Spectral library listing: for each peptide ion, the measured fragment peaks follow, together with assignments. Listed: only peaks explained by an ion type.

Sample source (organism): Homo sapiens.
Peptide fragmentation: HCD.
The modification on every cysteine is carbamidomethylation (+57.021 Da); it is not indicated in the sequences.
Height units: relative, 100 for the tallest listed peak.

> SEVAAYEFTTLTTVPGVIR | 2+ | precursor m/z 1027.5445
175.1192 7 y1
316.1486 13 b3
387.1830 12 b4
541.3455 100 y5
741.4670 34 y7
842.5034 47 y8
955.5875 34 y9
1157.7013 39 y11
1304.7501 39 y12
1433.8075 46 y13
1596.8488 21 y14
Match confidence: 0.99